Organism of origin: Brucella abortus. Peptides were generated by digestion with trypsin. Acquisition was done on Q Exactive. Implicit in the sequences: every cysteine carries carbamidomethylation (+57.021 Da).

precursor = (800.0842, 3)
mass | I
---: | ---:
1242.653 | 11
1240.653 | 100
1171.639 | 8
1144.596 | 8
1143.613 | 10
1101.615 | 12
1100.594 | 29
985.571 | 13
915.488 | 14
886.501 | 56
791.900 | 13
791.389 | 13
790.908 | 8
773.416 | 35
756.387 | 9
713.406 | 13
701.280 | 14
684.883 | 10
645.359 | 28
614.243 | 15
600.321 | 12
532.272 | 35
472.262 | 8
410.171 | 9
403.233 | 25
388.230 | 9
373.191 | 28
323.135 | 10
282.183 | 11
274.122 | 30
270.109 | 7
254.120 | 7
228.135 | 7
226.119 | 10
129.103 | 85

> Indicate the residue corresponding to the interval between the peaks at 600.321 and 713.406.
The residue matching the gap of 113.085 is leucine or isoleucine (L/I), residue mass 113.084.

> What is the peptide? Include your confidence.
LCVVQISPGDGTADVIQIEAGQK (0.99)

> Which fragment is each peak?
129.10: y1-H2O, 228.14: internal VQ, 270.11: internal PGD, 274.12: b2, 373.19: b3, 403.23: y4, 472.26: b4, 532.27: y5, 600.32: b5, 645.36: y6, 713.41: b6, 756.39: y7-NH3, 773.42: y7, 790.91: y16-H2O 2+, 791.39: y16-NH3 2+, 886.50: y8, 985.57: y9, 1100.59: y10, 1171.64: y11

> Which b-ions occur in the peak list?
b2, b3, b4, b5 and b6.

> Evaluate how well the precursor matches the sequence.
Against the calculated m/z of 800.0809, the error is +4.1 ppm.

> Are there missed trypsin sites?
Zero.